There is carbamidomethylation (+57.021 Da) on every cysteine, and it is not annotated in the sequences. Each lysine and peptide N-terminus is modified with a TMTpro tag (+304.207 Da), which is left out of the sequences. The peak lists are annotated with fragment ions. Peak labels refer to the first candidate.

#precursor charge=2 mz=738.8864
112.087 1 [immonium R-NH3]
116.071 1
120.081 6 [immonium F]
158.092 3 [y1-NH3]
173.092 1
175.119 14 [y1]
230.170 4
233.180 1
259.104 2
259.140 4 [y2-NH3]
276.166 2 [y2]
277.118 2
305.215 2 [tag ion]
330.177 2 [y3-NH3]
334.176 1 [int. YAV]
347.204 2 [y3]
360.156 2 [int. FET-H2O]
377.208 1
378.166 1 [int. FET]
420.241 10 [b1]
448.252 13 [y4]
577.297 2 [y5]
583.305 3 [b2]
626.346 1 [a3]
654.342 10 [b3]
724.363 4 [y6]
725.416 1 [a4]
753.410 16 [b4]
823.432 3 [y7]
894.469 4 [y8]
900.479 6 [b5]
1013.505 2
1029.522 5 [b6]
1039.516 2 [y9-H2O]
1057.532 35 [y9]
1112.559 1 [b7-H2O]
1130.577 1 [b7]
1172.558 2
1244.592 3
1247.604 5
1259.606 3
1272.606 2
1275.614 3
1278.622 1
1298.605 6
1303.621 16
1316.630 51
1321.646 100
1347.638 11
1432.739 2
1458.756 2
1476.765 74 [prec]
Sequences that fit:
- DYAVFETATR, 99%
Molecular formula: C60[13C]7H102N14[15N]2O21
Calculated monoisotopic mass: 1475.7581 Da
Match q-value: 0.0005
Species: Python bivittatus
Order not fixed by the main ion series: none

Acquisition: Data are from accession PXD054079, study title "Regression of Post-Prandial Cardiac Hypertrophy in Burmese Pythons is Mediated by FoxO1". The biological source of the sample is Python bivittatus. Sample conditions: material: heart ventricle tissue; mixed: pooled feeding timepoints (TMT multiplex). Proteolytic enzyme: trypsin. The peptides were measured on Q Exactive HF-X. Peaks come from MaxQuant's processed lists, in which most multiply charged fragments are given as 1+.